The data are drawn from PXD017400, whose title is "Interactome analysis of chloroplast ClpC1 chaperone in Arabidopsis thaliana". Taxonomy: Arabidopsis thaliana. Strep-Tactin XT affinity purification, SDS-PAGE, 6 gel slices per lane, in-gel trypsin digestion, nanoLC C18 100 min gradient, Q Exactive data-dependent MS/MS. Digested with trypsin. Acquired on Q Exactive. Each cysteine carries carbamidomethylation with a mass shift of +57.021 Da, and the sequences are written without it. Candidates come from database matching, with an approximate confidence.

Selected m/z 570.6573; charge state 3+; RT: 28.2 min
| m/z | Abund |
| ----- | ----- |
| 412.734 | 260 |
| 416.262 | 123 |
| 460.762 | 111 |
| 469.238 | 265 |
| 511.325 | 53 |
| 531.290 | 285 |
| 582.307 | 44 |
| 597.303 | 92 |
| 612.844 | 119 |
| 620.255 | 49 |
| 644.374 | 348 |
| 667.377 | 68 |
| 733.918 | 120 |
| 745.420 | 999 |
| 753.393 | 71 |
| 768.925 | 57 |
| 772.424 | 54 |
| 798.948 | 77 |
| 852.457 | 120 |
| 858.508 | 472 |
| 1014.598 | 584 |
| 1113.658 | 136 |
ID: PQQDKVGVITIDQLR
Estimated confidence: very strong
Monoisotopic mass: 1708.9472 Da; Precursor mass error: +1.7 ppm; Share of listed intensity explained: 74%; Bonds covered: 8 of 14; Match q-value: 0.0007; Observed mass: 1708.950 Da; Residues whose order the peaks leave open: P1-K5, Q13-R15
Interpreted peaks: 416.262 is y3 | 531.290 is y4 | 644.374 is y5 | 745.420 is y6 | 858.508 is y7 | 1014.598 is y9 | 1113.658 is y10 | 597.303 is b5 | 753.393 is b7 | 852.457 is b8 | 733.918 is y13-H2O++